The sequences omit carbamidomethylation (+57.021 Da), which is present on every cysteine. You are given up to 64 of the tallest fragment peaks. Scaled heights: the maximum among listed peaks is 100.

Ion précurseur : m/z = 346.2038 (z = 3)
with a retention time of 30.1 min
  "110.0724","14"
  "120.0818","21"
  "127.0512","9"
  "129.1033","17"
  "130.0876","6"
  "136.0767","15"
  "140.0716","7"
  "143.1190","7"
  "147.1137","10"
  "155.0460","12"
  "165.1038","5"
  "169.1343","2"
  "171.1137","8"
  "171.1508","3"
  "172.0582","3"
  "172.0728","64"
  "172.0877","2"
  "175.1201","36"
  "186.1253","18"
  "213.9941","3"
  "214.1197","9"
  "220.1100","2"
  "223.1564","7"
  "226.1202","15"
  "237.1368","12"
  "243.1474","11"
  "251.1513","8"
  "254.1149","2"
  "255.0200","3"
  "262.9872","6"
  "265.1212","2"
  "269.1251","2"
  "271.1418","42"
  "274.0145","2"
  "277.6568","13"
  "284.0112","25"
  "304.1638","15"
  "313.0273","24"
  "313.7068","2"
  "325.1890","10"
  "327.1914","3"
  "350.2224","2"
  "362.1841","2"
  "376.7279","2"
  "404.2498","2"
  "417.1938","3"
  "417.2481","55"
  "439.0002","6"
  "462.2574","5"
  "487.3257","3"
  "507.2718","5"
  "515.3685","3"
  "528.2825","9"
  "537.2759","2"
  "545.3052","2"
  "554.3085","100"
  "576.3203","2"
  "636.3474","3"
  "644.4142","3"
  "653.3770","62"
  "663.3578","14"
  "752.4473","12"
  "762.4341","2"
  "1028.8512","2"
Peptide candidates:
1) LGNVVHIER (confident, 99%)
PTMs: none | Formula: C45H77N15O13 | Monoisotopic mass: 1035.5825 Da | Matched intensity: 64% | Protein's organism: Homo sapiens | Order taken from the database: none
Fragment assignments: 110.0724: immonium H; 143.1190: a2; 171.1137: b2; 172.0728: internal-GN; 175.1201: y1; 186.1253: internal-NV-28; 214.1197: internal-NV; 223.1564: internal-HI-28; 237.1368: internal-VH; 251.1513: internal-HI; 271.1418: internal-GNV; 277.6568: y4^2; 304.1638: y2; 327.1914: y5^2; 350.2224: internal-VHI; 376.7279: y6^2; 417.2481: y3; 462.2574: y8^2; 537.2759: y4-17; 554.3085: y4; 636.3474: y5-17; 653.3770: y5; 752.4473: y6

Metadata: The origin of the sample is Homo sapiens. The fragments were produced by HCD.